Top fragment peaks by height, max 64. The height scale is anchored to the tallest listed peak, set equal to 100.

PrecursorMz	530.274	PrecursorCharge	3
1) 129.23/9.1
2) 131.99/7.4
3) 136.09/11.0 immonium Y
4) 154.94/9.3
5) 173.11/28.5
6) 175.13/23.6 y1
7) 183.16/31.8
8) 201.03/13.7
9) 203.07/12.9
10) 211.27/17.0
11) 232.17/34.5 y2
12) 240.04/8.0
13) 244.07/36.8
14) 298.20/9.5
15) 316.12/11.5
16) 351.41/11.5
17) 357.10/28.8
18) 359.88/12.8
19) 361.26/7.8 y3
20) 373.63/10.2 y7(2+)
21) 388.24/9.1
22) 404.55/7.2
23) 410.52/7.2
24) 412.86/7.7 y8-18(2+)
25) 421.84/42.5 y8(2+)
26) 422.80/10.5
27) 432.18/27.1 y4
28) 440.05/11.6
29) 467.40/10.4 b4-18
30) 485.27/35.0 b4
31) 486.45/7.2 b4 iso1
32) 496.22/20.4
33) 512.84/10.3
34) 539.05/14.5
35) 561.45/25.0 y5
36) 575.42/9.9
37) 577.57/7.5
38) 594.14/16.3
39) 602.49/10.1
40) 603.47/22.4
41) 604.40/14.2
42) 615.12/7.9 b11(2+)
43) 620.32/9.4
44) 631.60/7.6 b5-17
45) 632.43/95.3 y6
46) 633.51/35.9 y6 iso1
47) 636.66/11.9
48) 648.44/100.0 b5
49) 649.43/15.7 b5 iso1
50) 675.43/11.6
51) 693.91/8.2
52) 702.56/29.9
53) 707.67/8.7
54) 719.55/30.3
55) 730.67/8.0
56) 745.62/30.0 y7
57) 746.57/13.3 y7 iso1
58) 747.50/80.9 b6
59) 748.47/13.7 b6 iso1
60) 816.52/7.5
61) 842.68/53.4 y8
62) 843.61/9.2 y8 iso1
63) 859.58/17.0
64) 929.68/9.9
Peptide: NRVDYVPIAEAEGR [0.99]
Mods: none
Formula: C68H109N21O23
Calculated mass: 1587.8005 Da
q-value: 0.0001
Measured neutral mass: 1587.800 Da

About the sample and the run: The sample was obtained from Methylorubrum extorquens PA1. The sample: strain: PA1; material: bacterial cells. Digestion was done with trypsin. Measured on Orbitrap Fusion (HCD). Fragment tolerance: 0.5 m/z.